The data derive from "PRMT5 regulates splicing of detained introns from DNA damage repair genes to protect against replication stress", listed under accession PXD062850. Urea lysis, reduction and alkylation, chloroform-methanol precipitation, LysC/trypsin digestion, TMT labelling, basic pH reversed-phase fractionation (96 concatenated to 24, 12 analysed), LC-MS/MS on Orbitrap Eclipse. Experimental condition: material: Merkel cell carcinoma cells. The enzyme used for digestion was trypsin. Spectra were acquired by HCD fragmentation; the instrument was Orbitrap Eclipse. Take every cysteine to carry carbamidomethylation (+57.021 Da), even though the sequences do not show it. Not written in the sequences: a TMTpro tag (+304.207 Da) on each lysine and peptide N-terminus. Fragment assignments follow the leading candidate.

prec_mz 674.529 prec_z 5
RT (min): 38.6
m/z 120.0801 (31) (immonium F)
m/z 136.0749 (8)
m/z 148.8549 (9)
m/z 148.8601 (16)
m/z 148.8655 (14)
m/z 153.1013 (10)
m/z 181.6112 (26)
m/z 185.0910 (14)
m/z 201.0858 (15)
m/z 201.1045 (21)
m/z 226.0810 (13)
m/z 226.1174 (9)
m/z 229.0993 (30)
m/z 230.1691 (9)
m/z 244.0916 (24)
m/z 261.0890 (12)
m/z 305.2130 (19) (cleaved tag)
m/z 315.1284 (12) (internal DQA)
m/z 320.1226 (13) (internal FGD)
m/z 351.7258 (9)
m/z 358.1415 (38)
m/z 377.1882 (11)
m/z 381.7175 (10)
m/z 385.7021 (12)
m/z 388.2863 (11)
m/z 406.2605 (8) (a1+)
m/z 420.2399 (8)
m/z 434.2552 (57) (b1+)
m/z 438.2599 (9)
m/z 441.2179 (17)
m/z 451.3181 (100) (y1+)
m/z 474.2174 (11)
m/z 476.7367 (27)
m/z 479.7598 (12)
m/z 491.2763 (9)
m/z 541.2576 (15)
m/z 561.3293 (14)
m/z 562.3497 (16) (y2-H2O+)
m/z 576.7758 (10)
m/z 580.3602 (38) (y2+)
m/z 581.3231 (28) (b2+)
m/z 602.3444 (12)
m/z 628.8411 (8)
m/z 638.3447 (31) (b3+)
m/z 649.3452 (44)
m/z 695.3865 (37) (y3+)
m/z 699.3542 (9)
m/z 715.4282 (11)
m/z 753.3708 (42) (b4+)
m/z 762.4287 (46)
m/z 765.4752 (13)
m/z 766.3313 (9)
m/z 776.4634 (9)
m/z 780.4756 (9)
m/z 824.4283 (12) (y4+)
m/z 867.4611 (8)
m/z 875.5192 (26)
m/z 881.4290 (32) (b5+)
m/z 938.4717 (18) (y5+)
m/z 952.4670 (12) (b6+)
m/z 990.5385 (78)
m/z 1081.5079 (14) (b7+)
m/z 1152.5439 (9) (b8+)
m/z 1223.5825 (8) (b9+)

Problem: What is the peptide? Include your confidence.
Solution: EFGDQAEAAQDATLTTTTFQNEDEK (99%)

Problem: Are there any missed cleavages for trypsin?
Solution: Count: 0.